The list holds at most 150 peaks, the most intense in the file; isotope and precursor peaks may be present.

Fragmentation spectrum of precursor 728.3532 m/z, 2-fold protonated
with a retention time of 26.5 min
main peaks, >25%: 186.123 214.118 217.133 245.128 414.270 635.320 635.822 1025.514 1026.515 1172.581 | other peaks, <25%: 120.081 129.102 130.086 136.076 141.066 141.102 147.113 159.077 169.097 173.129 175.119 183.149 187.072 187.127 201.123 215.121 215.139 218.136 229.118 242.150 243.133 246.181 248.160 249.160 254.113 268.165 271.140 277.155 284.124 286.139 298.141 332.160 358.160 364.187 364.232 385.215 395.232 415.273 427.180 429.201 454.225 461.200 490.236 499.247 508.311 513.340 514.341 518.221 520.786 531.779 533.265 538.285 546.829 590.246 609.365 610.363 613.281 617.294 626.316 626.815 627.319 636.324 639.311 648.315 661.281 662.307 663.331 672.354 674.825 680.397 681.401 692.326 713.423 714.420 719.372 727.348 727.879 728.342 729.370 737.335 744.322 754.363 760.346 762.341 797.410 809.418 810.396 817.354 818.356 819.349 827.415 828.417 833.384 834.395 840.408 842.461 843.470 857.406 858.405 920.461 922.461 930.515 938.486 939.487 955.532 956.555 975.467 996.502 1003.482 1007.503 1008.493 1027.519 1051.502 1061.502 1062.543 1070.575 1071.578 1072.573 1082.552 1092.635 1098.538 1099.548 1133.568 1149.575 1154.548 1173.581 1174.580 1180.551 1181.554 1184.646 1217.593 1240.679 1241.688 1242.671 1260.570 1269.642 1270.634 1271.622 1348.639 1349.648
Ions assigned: {"147.11": "y1", "248.16": "y2", "395.23": "y3", "508.31": "y4", "609.37": "y5", "680.40": "y6", "938.49": "y8", "1025.51": "y9", "1172.58": "y10", "1269.64": "y11", "635.32": "y11++", "187.07": "b2", "284.12": "b3", "518.22": "b5", "129.10": "y1-H2O", "130.09": "y1-NH3", "920.46": "y8-H2O", "1007.50": "y9-H2O", "1008.49": "y9-NH3", "626.32": "y11-H2O++", "159.08": "a2", "332.16": "PFS internal", "461.20": "EPFS internal", "590.25": "PFSEE internal", "661.28": "PFSEEA internal", "120.08": "imm. F", "610.36": "y5 iso1", "626.82": "y11-H2O++ iso1", "627.32": "y11-H2O++ iso2", "635.82": "y11++ iso1", "636.32": "y11++ iso2", "681.40": "y6 iso1", "939.49": "y8 iso1", "1026.52": "y9 iso1", "1027.52": "y9 iso2", "1173.58": "y10 iso1", "1174.58": "y10 iso2", "1270.63": "y11 iso1"}
Rank 1: GEPFSEEATLFTK, almost certain
Modifications: none; Chemical formula: C66H98N14O23; Calculated mass: 1454.6929 Da; Share of listed intensity explained: 43%; From protein: Staphylococcal nuclease domain-containing protein 1 (SND1, Q7KZF4); Location: 574-586; Organism: Homo sapiens; Order taken from the database: G1-E2

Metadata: The sample derives from Homo sapiens. Sample conditions: run type: fraction series; strain: HEK293; material: cells; fraction: 06. The method of fragmentation was HCD.